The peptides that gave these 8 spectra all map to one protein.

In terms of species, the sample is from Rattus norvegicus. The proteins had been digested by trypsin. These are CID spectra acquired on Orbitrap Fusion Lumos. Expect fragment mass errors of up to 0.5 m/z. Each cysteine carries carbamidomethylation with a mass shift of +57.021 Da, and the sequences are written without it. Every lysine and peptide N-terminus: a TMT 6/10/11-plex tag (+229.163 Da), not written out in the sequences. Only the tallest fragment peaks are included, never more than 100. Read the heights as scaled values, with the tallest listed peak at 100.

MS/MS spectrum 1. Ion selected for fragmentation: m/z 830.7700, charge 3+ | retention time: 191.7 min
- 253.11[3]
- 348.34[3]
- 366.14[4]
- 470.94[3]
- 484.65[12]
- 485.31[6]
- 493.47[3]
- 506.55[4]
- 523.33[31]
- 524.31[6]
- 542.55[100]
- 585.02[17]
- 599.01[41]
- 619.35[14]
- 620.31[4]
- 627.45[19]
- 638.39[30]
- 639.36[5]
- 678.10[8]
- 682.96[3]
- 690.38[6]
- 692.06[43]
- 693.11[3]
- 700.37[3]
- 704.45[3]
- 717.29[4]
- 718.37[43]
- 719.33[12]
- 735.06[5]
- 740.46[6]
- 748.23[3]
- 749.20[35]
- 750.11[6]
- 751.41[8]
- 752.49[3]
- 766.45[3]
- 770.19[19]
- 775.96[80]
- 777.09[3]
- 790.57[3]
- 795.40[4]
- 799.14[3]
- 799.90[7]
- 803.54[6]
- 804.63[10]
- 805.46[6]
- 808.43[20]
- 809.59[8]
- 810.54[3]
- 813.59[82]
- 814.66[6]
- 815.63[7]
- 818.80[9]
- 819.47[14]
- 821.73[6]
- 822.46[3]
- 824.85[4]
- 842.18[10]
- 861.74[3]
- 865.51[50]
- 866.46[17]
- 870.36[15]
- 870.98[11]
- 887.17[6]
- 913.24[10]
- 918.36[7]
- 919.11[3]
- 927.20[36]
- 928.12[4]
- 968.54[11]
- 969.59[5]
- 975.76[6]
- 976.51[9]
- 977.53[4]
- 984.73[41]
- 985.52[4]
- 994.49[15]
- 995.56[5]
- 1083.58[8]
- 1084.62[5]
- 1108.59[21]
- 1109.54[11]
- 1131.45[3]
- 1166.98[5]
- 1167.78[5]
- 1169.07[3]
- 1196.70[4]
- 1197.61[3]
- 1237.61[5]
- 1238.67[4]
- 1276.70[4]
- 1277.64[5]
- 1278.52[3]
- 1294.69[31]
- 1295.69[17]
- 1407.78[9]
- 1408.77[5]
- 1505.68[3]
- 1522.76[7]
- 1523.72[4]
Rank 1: FNQVLHDIGENEGGIDKF, firm
Peak labels: 484.65 (b6++); 523.33 (y2); 524.31 (y2 M+1); 542.55 (b7++); 599.01 (b8++); 619.35 (b3 or y9++); 627.45 (b9++); 638.39 (y3); 639.36 (y3 M+1); 690.38 (a4); 692.06 (b10++); 700.37 (b4-H2O); 704.45 (y11++); 718.37 (b4); 719.33 (b4 M+1); 749.20 (b11++); 751.41 (y4); 752.49 (y4 M+1); 775.96 (b17+++); 803.54 (a5); 804.63 (b12-H2O++); 808.43 (y5); 809.59 (y5 M+1); 813.59 (b12++); 842.18 (b13++); 865.51 (y6); 866.46 (y6 M+1); 870.36 (b14++); 887.17 (y14++); 927.20 (b15++); 968.54 (b6); 969.59 (b6 M+1); 976.51 (y7-H2O); 984.73 (b16++); 994.49 (y7); 995.56 (y7 M+1); 1083.58 (b7); 1084.62 (b7 M+1); 1108.59 (y8); 1109.54 (y8 M+1); 1196.70 (b8); 1197.61 (b8 M+1); 1237.61 (y9); 1238.67 (y9 M+1); 1277.64 (y10-NH3); 1278.52 (y10-NH3 M+1); 1294.69 (y10); 1295.69 (y10 M+1); 1407.78 (y11); 1408.77 (y11 M+1); 1522.76 (y12); 1523.72 (y12 M+1)

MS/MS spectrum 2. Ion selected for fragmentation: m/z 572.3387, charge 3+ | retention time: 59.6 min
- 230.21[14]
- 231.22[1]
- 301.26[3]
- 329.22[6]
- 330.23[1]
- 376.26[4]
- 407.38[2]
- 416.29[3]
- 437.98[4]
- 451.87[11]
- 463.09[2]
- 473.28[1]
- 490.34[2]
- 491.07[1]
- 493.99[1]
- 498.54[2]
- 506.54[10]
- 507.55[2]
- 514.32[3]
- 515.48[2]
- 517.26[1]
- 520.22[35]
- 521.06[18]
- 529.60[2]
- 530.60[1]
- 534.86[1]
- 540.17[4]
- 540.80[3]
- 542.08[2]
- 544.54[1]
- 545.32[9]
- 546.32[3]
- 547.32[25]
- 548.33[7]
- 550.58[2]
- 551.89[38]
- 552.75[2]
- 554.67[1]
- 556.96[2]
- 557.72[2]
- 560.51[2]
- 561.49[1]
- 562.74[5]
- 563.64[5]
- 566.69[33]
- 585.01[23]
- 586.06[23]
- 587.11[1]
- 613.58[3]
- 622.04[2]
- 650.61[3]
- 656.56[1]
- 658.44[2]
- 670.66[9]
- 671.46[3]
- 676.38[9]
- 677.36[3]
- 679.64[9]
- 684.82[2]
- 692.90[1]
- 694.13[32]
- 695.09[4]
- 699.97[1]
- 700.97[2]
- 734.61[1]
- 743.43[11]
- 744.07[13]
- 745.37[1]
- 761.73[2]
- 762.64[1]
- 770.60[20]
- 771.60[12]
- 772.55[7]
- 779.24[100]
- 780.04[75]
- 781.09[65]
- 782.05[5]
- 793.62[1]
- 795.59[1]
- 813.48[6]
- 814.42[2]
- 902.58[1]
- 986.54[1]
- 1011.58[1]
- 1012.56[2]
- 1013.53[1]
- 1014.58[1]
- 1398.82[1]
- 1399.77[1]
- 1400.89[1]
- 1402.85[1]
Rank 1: VSEKHEGNK, firm
Peak labels: 301.26 (a1); 329.22 (b1); 376.26 (y1); 407.38 (y5++); 416.29 (b2); 451.87 (b4++); 463.09 (y8+++); 490.34 (y2); 520.22 (b5++); 545.32 (b3); 546.32 (b3 M+1); 547.32 (y3); 548.33 (y3 M+1); 566.69 (precursor-H2O+++); 585.01 (b6++); 613.58 (b7++); 650.61 (y7++); 670.66 (b8++); 676.38 (y4); 677.36 (y4 M+1); 694.13 (y8++); 813.48 (y5); 814.42 (y5 M+1)

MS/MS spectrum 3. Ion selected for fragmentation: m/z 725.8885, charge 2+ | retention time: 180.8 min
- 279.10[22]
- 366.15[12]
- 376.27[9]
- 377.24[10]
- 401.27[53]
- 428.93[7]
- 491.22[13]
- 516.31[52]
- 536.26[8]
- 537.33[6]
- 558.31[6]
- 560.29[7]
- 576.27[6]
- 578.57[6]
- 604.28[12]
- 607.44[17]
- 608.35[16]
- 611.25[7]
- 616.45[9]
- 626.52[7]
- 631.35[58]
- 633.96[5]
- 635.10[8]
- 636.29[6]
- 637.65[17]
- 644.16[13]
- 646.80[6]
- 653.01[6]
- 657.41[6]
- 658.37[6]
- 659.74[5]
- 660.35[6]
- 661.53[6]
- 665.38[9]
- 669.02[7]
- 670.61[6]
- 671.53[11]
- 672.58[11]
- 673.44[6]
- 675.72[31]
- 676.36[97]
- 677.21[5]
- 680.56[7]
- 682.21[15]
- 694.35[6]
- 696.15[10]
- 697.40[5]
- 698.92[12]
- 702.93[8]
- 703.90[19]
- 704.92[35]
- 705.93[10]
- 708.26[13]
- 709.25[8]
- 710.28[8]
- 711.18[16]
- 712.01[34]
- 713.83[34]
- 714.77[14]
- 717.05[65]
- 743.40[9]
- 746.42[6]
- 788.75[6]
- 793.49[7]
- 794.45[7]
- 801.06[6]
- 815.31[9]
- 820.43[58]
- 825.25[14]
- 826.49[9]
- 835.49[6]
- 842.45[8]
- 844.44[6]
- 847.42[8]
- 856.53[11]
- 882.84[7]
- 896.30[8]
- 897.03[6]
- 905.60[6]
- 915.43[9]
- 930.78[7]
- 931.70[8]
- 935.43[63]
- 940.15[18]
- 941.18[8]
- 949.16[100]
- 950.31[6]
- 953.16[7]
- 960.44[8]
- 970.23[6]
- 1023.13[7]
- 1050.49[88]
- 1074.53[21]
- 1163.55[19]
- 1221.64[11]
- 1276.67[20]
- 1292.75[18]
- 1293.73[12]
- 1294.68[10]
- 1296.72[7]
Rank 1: FNLTDDDLLR, firm
Peak labels: 377.24 (b1); 401.27 (y3); 491.22 (b2); 516.31 (y4); 576.27 (a3); 604.28 (b3); 631.35 (y5); 717.05 (precursor-H2O++); 746.42 (y6); 820.43 (b5); 847.42 (y7); 935.43 (b6); 960.44 (y8); 1050.49 (b7); 1074.53 (y9); 1163.55 (b8); 1276.67 (b9)

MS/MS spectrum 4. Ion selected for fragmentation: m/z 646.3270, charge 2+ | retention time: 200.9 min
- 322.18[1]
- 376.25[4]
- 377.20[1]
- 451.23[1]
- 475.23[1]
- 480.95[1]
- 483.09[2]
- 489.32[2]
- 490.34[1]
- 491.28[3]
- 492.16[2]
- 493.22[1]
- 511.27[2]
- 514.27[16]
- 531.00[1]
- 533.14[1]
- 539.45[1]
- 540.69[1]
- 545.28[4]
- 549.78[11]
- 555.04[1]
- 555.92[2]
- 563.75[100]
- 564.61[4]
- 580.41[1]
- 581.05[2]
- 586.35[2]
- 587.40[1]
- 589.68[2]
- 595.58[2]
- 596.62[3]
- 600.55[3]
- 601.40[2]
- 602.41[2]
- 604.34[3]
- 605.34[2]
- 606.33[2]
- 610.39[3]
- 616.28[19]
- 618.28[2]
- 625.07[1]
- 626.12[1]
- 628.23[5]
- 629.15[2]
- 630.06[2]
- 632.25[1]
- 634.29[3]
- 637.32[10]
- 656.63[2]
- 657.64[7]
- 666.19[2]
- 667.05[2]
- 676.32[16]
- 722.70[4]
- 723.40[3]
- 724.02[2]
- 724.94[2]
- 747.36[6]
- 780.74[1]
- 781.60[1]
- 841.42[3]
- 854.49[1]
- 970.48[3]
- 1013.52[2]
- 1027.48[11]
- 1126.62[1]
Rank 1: EWAPGAEGVF, firm
Peak labels: 545.28 (b2); 616.28 (b3); 637.32 (precursor-H2O++); 676.32 (y7); 747.36 (y8); 841.42 (b6); 970.48 (b7); 1027.48 (b8)

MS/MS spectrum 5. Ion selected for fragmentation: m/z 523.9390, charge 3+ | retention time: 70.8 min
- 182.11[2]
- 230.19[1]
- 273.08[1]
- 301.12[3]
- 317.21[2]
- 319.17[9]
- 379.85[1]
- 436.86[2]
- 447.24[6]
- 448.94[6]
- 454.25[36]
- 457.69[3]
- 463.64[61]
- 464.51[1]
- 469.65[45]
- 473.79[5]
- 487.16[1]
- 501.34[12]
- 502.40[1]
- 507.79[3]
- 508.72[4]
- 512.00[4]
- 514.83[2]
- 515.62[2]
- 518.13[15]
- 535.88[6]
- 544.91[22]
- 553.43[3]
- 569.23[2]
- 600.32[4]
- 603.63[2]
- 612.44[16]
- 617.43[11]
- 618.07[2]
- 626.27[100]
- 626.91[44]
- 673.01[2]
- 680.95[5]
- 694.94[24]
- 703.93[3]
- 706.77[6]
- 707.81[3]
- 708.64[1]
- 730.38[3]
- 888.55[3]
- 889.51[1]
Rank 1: KGNNESYHY, firm
Peak labels: 301.12 (y2-H2O); 319.17 (y2); 436.86 (b4++); 463.64 (y7++); 501.34 (b5++); 518.13 (precursor-H2O+++); 535.88 (b6-H2O++); 544.91 (b6++); 569.23 (y4); 617.43 (b7-H2O++); 626.27 (b7++); 694.94 (b8++); 730.38 (a3)

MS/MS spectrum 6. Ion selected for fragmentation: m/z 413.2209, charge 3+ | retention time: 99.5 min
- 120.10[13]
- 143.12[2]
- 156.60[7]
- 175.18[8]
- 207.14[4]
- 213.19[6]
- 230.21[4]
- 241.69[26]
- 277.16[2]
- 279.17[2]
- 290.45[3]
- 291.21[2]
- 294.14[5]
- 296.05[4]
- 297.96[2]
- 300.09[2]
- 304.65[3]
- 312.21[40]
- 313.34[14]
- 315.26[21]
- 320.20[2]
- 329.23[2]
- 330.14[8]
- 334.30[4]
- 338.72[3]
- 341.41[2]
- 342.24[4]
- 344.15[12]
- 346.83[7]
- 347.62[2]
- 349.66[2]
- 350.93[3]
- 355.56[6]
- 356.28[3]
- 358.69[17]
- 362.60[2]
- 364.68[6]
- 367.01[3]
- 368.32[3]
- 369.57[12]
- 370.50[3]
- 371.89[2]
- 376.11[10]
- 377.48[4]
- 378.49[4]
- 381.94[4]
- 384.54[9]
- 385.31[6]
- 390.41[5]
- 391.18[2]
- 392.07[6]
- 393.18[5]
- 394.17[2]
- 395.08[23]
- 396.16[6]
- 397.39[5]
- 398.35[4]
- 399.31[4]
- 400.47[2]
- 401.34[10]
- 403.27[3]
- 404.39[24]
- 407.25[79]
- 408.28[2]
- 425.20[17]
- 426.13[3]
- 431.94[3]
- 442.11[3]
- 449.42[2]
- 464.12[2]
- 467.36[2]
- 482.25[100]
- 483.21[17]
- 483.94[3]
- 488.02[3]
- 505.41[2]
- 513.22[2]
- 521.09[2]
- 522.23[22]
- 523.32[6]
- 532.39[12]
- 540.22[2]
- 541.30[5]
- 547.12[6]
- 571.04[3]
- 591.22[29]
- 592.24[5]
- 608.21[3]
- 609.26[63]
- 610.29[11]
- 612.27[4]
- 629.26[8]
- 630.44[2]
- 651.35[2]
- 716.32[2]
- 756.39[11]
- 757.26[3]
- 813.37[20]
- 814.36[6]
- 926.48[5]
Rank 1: YESFGIHR, firm
Peak labels: 120.10 (immonium F); 175.18 (y1); 241.69 (y4++); 294.14 (y2-H2O); 312.21 (y2); 315.26 (y5++); 358.69 (y6++); 369.57 (b4-H2O++); 425.20 (y3); 426.13 (y3 M+1); 482.25 (y4); 483.21 (y4 M+1); 522.23 (b2); 523.32 (b2 M+1); 532.39 (b7++); 591.22 (b3-H2O); 592.24 (b3-H2O M+1); 609.26 (b3); 610.29 (b3 M+1); 629.26 (y5); 630.44 (y5 M+1); 716.32 (y6); 756.39 (b4); 757.26 (b4 M+1); 813.37 (b5); 814.36 (b5 M+1); 926.48 (b6)

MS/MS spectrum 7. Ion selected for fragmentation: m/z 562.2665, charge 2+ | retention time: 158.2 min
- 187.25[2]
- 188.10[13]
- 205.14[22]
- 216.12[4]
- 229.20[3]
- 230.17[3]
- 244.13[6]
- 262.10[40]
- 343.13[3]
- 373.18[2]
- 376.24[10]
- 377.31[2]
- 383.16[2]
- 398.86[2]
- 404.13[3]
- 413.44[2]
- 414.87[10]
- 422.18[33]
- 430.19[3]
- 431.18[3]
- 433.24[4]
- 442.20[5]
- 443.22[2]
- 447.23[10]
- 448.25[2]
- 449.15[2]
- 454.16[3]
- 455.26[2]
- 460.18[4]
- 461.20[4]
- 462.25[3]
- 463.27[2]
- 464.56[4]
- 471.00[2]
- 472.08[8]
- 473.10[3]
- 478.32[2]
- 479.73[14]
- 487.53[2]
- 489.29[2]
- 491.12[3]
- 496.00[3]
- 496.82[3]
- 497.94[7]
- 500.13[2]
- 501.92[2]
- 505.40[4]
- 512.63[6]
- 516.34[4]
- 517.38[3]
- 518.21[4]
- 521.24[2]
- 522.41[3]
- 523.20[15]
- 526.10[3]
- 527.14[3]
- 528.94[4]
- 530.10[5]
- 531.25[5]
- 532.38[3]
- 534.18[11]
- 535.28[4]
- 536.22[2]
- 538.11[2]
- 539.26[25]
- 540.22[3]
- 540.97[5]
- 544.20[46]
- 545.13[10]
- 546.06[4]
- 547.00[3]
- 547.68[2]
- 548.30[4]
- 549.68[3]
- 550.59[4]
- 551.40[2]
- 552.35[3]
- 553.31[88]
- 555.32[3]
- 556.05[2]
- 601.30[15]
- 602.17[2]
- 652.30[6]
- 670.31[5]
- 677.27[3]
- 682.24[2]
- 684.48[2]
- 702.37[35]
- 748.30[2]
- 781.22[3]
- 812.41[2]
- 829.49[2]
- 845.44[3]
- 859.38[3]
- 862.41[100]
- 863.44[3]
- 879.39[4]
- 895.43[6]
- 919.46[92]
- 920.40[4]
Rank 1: LEETCGW, firm
Peak labels: 188.10 (y1-NH3); 205.14 (y1); 244.13 (y2-H2O); 262.10 (y2); 404.13 (y3-H2O); 422.18 (y3); 523.20 (y4); 553.31 (precursor-H2O++); 601.30 (b3); 602.17 (b3 M+1); 652.30 (y5); 702.37 (b4); 781.22 (y6); 862.41 (b5); 863.44 (b5 M+1); 919.46 (b6); 920.40 (b6 M+1)

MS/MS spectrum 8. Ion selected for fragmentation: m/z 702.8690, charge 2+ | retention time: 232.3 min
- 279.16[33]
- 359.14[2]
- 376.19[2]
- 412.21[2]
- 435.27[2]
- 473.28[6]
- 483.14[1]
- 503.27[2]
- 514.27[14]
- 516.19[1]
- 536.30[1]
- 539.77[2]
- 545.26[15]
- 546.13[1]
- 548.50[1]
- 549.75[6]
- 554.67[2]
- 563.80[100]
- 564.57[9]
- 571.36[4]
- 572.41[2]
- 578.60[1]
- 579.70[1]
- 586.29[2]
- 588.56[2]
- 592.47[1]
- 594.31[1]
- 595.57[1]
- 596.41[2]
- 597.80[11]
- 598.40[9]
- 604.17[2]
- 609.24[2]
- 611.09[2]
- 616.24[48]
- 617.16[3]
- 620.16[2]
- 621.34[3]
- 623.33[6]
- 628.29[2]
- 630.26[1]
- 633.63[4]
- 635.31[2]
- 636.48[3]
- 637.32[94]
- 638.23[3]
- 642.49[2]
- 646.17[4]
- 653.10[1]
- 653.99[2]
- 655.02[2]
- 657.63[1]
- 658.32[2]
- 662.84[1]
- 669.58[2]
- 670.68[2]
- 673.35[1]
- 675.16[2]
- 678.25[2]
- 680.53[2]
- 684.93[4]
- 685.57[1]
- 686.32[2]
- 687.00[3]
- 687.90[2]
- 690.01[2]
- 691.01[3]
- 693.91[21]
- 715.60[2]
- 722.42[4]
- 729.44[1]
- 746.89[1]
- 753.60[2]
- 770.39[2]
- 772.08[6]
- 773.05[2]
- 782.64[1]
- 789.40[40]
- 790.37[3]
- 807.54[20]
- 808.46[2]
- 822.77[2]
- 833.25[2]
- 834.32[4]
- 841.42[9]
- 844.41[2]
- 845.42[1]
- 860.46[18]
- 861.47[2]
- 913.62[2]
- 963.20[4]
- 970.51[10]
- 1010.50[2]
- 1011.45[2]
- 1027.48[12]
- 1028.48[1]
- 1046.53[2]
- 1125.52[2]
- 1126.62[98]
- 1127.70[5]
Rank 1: EWAPGAEGVFL, firm
Peak labels: 279.16 (y2); 359.14 (b1); 435.27 (y4); 545.26 (b2); 546.13 (b2 M+1); 598.40 (b3-H2O); 616.24 (b3); 617.16 (b3 M+1); 693.91 (precursor-H2O++); 789.40 (y8); 790.37 (y8 M+1); 841.42 (b6); 860.46 (y9); 861.47 (y9 M+1); 970.51 (b7); 1027.48 (b8); 1046.53 (y10); 1126.62 (b9); 1127.70 (b9 M+1)

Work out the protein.
1,4-alpha-glucan branching enzyme (Gbe1, A0A0G2JTB2).

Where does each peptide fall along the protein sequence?
FNQVLHDIGENEGGIDKF (52-69), YESFGIHR (73-80), EWAPGAEGVF (90-99), EWAPGAEGVFL (90-100), KGNNESYHY (579-587), FNLTDDDLLR (592-601), LEETCGW (615-621), VSEKHEGNK (629-637).

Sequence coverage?
72 of 727 residues, which is 10%.